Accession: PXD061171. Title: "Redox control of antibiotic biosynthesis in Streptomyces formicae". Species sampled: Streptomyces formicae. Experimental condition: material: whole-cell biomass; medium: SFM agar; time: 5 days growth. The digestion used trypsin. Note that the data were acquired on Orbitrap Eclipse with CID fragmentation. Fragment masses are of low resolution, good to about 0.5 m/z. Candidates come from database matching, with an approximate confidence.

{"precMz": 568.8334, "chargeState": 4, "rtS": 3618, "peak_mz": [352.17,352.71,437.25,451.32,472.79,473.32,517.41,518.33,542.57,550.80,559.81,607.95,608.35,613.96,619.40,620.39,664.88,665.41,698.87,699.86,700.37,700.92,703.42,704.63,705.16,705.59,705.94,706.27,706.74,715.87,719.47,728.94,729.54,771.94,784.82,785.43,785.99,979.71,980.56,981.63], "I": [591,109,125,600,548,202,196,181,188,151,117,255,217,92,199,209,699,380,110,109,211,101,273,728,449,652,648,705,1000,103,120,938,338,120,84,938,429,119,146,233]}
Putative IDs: {"[+304.2071]-YK[+304.2071]AEVEAGLHDK[+304.2071]": "99%"}
Mods: a TMTpro tag on the N-terminus, a TMTpro tag on K2 and a TMTpro tag on K12 | Calculated mass: 2271.3045 Da | Share of listed intensity explained: 39% | Backbone bonds with an ion: 6 of 11 | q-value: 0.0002 | Taxon: Streptomyces formicae | Measured neutral mass: 2271.304 Da | Order not fixed by the main ion series: Y1-E4, V5-E6, H10-D11
Peaks accounted for:
ion	m/z
y1	451.32
y3	703.42
y3++	352.17
y5++	437.25
y6++	472.79
b4++	550.80
b6++	664.88
b7++	700.37
b8++	728.94
b9++	785.43
b11+++	608.35